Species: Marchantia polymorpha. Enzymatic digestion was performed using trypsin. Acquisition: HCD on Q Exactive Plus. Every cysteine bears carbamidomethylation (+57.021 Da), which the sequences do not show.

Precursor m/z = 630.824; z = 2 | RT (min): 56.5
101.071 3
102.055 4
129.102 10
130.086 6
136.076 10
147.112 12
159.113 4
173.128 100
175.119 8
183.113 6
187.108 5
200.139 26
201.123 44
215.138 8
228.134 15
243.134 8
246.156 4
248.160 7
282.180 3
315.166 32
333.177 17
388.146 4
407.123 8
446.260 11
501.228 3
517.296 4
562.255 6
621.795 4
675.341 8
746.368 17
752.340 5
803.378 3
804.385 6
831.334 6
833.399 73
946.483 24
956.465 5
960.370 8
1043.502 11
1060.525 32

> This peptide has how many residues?
12 amino acid residues.

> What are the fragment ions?
  173.128 a2
  833.399 y8
  201.123 b2
  315.166 b3
  1060.525 y10
  200.139 internal LN-CO
  946.483 y9
  746.368 y7
  333.177 y3
  228.134 internal LN
  147.112 y1
  446.260 y4
  1043.502 y10-NH3
  129.102 y1-H2O
  183.113 b2-H2O
  130.086 y1-NH3
  388.146 internal SDNA
  517.296 y5
  102.055 imm. E

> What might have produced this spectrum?
SLNLSDNALGEK - 0.99

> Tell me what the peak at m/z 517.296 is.
Identity of m/z 517.296: y5 - the last 5 residues (ALGEK), charge 1+.

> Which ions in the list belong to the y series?
y1, y3, y4, y5, y7, y8, y9 and y10.